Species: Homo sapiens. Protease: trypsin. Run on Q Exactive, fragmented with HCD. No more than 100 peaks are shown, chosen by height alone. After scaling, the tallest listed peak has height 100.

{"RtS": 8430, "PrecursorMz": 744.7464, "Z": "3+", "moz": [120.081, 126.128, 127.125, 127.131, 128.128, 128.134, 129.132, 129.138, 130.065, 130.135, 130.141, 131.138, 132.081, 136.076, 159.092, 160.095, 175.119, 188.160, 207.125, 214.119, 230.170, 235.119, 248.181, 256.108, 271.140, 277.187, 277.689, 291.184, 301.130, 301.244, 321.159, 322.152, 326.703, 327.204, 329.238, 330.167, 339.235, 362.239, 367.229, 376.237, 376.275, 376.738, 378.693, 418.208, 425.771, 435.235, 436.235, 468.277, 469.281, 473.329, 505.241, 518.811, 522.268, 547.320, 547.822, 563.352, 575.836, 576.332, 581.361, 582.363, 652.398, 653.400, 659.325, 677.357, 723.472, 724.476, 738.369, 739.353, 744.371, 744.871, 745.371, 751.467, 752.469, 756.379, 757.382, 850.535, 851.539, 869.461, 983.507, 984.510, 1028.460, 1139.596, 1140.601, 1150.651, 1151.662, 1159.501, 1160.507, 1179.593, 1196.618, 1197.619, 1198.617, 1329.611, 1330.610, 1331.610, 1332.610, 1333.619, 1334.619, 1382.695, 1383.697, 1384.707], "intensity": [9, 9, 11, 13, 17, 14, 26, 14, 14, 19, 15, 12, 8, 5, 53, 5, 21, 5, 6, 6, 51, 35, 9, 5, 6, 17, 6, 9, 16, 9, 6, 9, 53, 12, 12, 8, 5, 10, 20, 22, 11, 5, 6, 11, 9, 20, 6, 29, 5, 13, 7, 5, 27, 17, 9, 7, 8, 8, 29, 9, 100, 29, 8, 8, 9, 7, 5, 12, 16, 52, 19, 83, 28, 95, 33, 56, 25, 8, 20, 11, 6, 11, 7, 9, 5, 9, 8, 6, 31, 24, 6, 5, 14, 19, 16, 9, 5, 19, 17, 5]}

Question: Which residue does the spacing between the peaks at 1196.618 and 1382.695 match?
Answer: Subtraction gives 186.077, which matches the residue mass of tryptophan (W) (186.079).

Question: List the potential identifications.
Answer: [TMT6plex]-HTIAVVWGGVNIPHSPYR
Probability correct: 99%

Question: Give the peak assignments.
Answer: reporter ion (126.128); reporter ion (127.125); reporter ion (127.131); reporter ion (128.128); reporter ion (128.134); reporter ion (129.132); reporter ion (129.138); reporter ion (130.135); reporter ion (130.141); reporter ion (131.138); imm. Y (136.076); imm. W (159.092); imm. W+i (160.095); y1 (175.119); int PH-CO (207.125); int VN (214.119); cleaved tag (230.170); int PH (235.119); int GVN (271.140); b3(2+) (291.184); int WGG (301.130); y2-NH3 (321.159); int PHS (322.152); b4(2+) (326.703); int VNI (327.204); y5(2+) (330.167); a1 (339.235); b1 (367.229); b5(2+) (376.237); b5(2+)+i (376.738); y6(2+) (378.693); y3-NH3 (418.208); b6(2+) (425.771); y3 (435.235); y3+i (436.235); b2 (468.277); b2+i (469.281); y4-NH3 (505.241); b7(2+) (518.811); y4 (522.268); b8(2+) (547.320); b8(2+)+i (547.822); b3-H2O (563.352); b9(2+) (575.836); b3 (581.361); b3+i (582.363); b4 (652.398); b4+i (653.400); y5 (659.325); a5 (723.472); a5+i (724.476); y6-H2O (738.369); y6-NH3 (739.353); b5 (751.467); b5+i (752.469); y6 (756.379); y6+i (757.382); b6 (850.535); b6+i (851.539); y7 (869.461); y8 (983.507); y8+i (984.510); y10 (1139.596); y10+i (1140.601); b9 (1150.651); b9+i (1151.662); y11-NH3 (1179.593); y11 (1196.618); y11+i (1197.619); y11+2i (1198.617); y12 (1382.695); y12+i (1383.697); y12+2i (1384.707)